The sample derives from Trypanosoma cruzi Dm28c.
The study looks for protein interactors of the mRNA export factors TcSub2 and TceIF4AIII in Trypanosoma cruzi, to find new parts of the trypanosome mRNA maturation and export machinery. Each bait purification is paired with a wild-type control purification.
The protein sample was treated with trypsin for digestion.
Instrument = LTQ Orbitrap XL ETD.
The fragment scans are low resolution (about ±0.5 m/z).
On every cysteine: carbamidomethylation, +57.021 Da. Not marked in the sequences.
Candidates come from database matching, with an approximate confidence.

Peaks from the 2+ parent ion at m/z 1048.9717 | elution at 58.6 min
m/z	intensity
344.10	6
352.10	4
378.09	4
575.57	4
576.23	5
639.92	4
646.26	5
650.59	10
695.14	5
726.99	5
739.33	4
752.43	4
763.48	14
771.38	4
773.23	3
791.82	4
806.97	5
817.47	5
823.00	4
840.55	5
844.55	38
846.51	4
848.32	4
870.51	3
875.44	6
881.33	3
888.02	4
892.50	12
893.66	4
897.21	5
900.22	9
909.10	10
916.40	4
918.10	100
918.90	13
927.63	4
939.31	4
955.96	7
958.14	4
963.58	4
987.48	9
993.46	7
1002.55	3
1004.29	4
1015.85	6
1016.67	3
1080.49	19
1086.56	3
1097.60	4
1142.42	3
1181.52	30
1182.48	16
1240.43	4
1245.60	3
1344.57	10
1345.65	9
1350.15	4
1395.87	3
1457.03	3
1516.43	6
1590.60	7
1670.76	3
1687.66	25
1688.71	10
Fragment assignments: 650.59 = y6+; 763.48 = y7+ +L; 892.50 = y8+ +E; 993.46 = y9+ +T; 1080.49 = y10+ +S; 1181.52 = y11+ +T; 1344.57 = y12+ +Y; 1590.60 = y14+ +DM; 1687.66 = y15+ +P; 844.55 = y15++; 918.10 = y16++ +F; 916.40 = b7+; 875.44 = y8-NH3+; 1670.76 = y15-NH3+; 909.10 = y16-H2O++; 1086.56 = b9-H2O+; 893.66 = y8+ 13C; 1182.48 = y11+ 13C; 1345.65 = y12+ 13C; 1688.71 = y15+ 13C
Suggested sequence: YVFPDMYTSTELSDATEK (prob. 0.99)
Chemical formula: C93H137N19O34S
Error: -0.4 ppm
Explained intensity: 62%
Backbone bonds with an ion: 10 of 17
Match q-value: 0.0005
From protein: 3,2-trans-enoyl-CoA isomerase (TCDM_03994, V5BHY9)
Position in protein: 189-206
Organism: Trypanosoma cruzi
Neutral mass: 2095.929 Da
Residues the ladder does not order: Y1-V2, D5-M6, S13-K18